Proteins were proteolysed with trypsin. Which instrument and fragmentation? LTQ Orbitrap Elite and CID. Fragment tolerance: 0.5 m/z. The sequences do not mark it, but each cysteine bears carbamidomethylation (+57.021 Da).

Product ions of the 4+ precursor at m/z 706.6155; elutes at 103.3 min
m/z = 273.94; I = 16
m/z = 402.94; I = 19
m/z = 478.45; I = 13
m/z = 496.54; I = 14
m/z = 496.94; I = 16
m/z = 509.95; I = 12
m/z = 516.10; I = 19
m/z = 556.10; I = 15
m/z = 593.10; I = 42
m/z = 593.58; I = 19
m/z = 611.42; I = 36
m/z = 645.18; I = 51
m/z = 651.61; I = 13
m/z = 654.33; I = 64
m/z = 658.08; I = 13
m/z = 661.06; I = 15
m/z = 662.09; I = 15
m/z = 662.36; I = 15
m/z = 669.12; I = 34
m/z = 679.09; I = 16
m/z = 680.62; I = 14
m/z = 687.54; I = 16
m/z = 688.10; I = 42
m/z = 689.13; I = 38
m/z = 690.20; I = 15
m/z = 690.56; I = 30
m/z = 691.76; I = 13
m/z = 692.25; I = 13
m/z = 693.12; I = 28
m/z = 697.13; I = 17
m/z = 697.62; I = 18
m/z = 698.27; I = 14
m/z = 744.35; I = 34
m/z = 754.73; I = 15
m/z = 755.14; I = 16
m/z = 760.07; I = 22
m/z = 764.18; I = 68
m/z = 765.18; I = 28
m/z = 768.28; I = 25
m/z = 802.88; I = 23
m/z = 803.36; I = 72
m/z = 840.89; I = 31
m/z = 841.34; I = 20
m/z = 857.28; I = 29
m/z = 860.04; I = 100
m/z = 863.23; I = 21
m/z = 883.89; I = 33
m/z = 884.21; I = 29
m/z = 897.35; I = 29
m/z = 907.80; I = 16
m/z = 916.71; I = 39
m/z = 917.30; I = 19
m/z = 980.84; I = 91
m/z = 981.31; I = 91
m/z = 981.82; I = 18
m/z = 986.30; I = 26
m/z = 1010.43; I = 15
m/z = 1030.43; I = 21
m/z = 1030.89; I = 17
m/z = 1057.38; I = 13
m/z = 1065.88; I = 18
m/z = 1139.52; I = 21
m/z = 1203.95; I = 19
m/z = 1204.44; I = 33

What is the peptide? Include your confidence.
TTHEVLGELGIKDDPLLEVAM[Oxidation]ELER
Estimated probability: 0.99

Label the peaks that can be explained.
611.42 = b17(3+) | 654.33 = b18(3+) | 693.12 = y5 | 697.62 = b13(2+) | 755.14 = b14(2+) | 764.18 = y6 | 765.18 = y6 iso1 | 803.36 = b15(2+) | 840.89 = b23(3+) | 860.04 = b16(2+) | 863.23 = y7 | 883.89 = b24(3+) | 916.71 = b17(2+) | 980.84 = b18(2+) | 1030.43 = b19(2+) | 1065.88 = b20(2+) | 1139.52 = b21(2+) | 1204.44 = b22(2+)